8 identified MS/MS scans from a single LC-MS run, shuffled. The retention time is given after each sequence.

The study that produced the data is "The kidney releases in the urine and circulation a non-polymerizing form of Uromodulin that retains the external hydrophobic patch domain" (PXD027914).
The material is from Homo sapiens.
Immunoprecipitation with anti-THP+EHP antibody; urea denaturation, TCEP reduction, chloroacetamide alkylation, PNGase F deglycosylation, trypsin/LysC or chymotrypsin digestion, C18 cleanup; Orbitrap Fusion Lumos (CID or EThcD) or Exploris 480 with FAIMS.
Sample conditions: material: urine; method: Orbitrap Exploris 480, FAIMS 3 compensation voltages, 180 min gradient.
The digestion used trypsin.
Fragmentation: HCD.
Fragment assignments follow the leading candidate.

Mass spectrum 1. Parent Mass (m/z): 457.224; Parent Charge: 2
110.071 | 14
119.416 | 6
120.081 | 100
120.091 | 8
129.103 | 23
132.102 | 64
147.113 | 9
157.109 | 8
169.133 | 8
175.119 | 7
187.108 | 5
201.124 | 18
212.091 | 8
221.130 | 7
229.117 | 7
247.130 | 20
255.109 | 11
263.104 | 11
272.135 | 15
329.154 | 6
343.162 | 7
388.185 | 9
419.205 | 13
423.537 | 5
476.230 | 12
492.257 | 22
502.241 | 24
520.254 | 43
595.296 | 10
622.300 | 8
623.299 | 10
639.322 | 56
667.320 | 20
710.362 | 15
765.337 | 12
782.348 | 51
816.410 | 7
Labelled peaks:
ion	m/z
immonium F	120.081
y1	132.102
y2-H2O	229.117
y2	247.130
b2-NH3	255.109
internal DF	263.104
b2	272.135
b3	419.205
a4	492.257
b4-H2O	502.241
b4	520.254
a5	639.322
b5	667.320
b6	782.348
Peptide call: RDFTFDL
Confidence in the match: very high, 98%
Recorded at 78.5 min

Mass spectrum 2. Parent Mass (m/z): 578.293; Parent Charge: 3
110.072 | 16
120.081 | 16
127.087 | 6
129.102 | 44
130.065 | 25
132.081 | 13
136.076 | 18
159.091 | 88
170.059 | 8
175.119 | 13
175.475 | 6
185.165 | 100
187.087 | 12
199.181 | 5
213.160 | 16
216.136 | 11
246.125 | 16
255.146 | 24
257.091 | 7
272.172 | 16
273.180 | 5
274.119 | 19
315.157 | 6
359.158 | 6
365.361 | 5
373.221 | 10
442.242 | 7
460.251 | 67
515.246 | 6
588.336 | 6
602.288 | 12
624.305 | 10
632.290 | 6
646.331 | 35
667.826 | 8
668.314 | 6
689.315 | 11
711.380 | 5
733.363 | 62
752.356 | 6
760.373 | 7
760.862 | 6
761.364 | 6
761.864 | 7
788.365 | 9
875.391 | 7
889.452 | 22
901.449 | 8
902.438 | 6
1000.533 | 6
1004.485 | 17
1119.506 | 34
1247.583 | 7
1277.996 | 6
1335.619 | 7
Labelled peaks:
ion	m/z
immonium W	159.091
y1	175.119
a2	185.165
b2	213.160
internal SK	216.136
internal WS-CO	246.125
y2-NH3	255.146
y2	272.172
internal WS	274.119
y5-NH3++	315.157
internal KDD	359.158
y3	373.221
y4-H2O	442.242
y4	460.251
y11++	624.305
y5	646.331
y12++	667.826
b6-H2O	711.380
y6	733.363
y13-NH3++	752.356
y13++	760.862
y13++ isotope	761.364
y13++ 2nd isotope	761.864
y8	889.452
b8	901.449
y9	1004.485
y10	1119.506
Peptide call: LVWSKDDGVSWSTPR
Confidence in the match: very high, 99%
Recorded at 65.8 min

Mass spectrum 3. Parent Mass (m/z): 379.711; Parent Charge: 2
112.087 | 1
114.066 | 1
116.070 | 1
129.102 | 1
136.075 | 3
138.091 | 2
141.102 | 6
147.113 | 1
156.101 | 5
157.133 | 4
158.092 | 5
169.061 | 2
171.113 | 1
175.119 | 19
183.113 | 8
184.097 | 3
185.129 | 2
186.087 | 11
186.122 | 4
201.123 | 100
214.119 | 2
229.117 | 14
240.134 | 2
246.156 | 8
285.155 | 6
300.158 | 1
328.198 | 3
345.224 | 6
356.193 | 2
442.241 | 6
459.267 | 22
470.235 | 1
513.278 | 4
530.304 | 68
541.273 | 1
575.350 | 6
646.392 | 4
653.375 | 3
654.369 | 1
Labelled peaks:
ion	m/z
immonium R-NH3	112.087
y1-NH3	158.092
internal VA	171.113
y1	175.119
internal AN	186.087
a2	201.123
b2	229.117
internal VAN	285.155
b3	300.158
y3-NH3	328.198
y3	345.224
internal ANGL	356.193
y4-NH3	442.241
y4	459.267
y5-NH3	513.278
y5	530.304
Peptide call: EVANGLR
Confidence in the match: high, 95%
Recorded at 22.2 min

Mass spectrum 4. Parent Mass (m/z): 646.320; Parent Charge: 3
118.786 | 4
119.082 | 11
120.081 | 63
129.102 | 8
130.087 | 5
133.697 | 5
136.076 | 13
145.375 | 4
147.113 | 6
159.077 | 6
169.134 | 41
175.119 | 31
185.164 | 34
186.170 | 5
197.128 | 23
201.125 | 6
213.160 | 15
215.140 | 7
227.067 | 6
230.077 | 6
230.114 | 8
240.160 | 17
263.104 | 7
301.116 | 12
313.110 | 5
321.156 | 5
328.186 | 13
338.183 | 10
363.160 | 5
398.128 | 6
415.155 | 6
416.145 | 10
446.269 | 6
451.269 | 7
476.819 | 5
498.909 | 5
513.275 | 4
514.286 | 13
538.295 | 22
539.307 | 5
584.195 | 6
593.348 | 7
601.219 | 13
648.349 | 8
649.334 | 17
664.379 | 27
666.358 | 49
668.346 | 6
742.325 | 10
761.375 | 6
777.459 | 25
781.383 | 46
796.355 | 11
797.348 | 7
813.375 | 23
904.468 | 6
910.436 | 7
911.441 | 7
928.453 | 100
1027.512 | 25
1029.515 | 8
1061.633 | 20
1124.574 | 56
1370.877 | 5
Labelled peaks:
ion	m/z
immonium F	120.081
immonium Y	136.076
internal PV-CO	169.134
y1	175.119
a2	185.164
a2 isotope	186.170
internal PV	197.128
internal SL	201.125
b2	213.160
internal ND	230.077
internal FN(deam)	263.104
internal DAN	301.116
y2-NH3	321.156
b3	328.186
y2	338.183
internal ANDN	415.155
internal DAND	416.145
y3	451.269
y4	538.295
y5-H2O	648.349
y5-NH3	649.334
y5	666.358
y6	781.383
b8-NH3	796.355
b8	813.375
b9	910.436
b9 isotope	911.441
y7	928.453
y8	1027.512
y9	1124.574
Peptide call: VLDANDNAPVFN(deam)QSLYR
Confidence in the match: very high, 99%
Recorded at 87.7 min

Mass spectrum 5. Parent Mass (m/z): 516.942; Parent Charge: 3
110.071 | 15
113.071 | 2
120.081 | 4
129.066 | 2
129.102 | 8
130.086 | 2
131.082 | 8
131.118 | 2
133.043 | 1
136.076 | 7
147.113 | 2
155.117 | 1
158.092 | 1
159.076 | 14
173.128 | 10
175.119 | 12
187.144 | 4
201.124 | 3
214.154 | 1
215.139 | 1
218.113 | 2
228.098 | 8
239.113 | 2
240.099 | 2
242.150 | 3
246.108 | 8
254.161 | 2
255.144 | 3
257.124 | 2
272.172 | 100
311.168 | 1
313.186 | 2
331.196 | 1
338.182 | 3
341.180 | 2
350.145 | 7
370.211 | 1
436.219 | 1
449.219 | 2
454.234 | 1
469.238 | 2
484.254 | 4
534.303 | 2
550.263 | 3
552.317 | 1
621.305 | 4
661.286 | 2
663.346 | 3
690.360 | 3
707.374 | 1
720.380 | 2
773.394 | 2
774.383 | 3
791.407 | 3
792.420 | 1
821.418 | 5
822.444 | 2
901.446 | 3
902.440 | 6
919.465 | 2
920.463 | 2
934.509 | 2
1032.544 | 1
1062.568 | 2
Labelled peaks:
ion	m/z
immonium H	110.071
a2	131.082
y1-NH3	158.092
b2	159.076
internal SL-CO	173.128
y1	175.119
internal LT-CO	187.144
internal SL	201.124
internal LQ-CO	214.154
internal LT	215.139
a3	218.113
b3-H2O	228.098
internal LQ	242.150
b3	246.108
y2-H2O	254.161
y2-NH3	255.144
internal QQ	257.124
y2	272.172
internal TVH	338.182
b4-H2O	341.180
internal HPD	350.145
internal LQQ	370.211
b5-H2O	469.238
y4	484.254
y5	621.305
y6	720.380
y7	821.418
y8	934.509
y9	1062.568
Peptide call: TGSLQQLTVHPDPR
Confidence in the match: very high, 99%
Recorded at 38.6 min

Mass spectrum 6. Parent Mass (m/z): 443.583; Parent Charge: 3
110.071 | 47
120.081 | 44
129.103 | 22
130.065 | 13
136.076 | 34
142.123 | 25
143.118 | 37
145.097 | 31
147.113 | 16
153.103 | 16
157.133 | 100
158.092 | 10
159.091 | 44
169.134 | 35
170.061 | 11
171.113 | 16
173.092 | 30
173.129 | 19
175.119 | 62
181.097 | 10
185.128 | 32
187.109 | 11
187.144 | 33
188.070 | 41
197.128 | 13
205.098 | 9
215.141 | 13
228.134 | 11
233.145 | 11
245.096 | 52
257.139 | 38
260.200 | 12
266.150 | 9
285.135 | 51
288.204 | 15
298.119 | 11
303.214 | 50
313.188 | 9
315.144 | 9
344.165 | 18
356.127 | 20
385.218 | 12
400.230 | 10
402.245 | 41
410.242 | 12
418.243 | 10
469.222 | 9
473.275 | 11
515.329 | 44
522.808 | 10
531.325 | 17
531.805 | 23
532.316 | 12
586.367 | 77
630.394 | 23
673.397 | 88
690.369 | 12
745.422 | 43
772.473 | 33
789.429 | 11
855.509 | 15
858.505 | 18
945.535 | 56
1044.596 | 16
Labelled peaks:
ion	m/z
a2	157.133
y1-NH3	158.092
y1	175.119
b2	185.128
y2	288.204
b3	313.188
internal PM(ox)V	344.165
y3-NH3	385.218
y3	402.245
b4	410.242
y4	515.329
y5	586.367
y6	673.397
y7	772.473
y8-CH4SO	855.509
Peptide call: ALQPM(ox)VSALNIR
Confidence in the match: high, 95%
Could also be: ALQP(ox)MVSALNIR (very low, 5%)
Same sequence; the site is what is uncertain.
Recorded at 63.7 min

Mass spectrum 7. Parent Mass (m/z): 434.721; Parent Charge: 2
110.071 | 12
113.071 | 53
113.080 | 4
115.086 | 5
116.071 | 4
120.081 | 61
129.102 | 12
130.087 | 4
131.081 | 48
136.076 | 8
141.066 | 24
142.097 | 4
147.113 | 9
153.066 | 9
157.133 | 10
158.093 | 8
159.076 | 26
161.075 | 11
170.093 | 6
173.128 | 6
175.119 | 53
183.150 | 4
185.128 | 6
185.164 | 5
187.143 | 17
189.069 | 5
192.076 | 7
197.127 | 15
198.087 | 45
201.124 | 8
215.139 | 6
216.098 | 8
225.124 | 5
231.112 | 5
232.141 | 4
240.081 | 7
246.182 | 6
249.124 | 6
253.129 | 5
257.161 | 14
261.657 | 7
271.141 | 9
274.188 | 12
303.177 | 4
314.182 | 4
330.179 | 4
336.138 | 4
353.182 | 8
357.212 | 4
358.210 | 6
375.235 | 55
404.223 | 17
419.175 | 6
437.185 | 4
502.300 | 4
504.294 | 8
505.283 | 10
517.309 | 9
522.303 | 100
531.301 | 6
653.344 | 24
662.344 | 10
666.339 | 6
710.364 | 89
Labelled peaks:
ion	m/z
immonium F	120.081
a2	131.081
b2-H2O	141.066
y1-NH3	158.093
b2	159.076
internal GM-CO	161.075
internal TV-CO	173.128
y1	175.119
internal GM	189.069
b3-H2O	198.087
internal TV	201.124
b3	216.098
internal FT-H2O	231.112
internal FT	249.124
y2-NH3	257.161
y4++	261.657
y2	274.188
internal GMF	336.138
y3-NH3	358.210
y3	375.235
internal TGMF	437.185
y4-H2O	504.294
y4-NH3	505.283
y4	522.303
y5	653.344
y6	710.364
Peptide call: GTGMFTVR
Confidence in the match: very high, 99%
Recorded at 44.9 min

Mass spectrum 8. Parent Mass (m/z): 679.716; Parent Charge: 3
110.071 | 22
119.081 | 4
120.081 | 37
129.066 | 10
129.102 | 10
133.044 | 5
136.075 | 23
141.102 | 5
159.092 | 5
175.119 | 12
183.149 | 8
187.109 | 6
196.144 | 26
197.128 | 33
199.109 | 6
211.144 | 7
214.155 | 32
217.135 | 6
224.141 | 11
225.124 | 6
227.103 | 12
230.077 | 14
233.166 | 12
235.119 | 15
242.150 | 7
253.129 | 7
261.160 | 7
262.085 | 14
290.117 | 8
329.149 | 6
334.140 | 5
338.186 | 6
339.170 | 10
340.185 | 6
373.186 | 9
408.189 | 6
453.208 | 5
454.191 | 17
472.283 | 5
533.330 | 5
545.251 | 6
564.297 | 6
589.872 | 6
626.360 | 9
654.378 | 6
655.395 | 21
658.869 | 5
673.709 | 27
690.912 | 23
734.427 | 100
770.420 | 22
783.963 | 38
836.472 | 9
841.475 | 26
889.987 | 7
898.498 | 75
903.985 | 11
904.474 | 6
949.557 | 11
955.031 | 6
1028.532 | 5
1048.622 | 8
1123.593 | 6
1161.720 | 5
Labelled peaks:
ion	m/z
y1	175.119
internal VS	187.109
internal PV	197.128
a2	214.155
b2-H2O	224.141
b2-NH3	225.124
internal NN(deam)	230.077
b2	242.150
internal SAM	290.117
b3-H2O	338.186
b3-NH3	339.170
b4-H2O	453.208
b4-NH3	454.191
y10++	533.330
y11++	589.872
y6	626.360
y12++	655.395
prec-H2O+++	673.709
y13++	690.912
y14++	734.427
y15++	783.963
y8-NH3	836.472
y16++	841.475
y17-NH3++	889.987
y17++	898.498
y9-NH3	949.557
y18++	955.031
y10-NH3	1048.622
y11-NH3	1161.720
Peptide call: QINN(deam)VSAMLVLARPVTGPR
Confidence in the match: very high, 99%
Recorded at 99.8 min